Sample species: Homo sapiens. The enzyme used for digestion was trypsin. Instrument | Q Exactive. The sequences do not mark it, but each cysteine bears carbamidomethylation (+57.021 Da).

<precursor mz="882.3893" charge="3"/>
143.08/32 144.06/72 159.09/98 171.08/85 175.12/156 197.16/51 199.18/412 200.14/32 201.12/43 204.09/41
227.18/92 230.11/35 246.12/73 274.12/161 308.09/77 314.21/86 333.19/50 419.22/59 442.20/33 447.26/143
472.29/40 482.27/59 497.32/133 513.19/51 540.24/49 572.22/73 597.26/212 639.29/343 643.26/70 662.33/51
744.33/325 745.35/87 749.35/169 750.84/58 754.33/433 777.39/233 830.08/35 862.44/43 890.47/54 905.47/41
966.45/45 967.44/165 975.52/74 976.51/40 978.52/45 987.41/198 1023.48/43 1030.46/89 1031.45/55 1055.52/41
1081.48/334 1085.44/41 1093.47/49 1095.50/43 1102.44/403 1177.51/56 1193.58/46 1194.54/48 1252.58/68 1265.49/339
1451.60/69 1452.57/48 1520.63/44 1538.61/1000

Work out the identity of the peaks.
m/z 175.12: y1
m/z 333.19: y3
m/z 754.33: y6
m/z 967.44: y8
m/z 1081.48: y9
m/z 639.29: b5
m/z 442.20: b7(2+)
m/z 1030.46: b8
m/z 1177.51: b9
m/z 1451.60: b11
m/z 966.45: b8-CH4SO

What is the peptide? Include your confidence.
{"RFSTM(ox)PFM(ox)FCNINNVCNFASR": "99%"}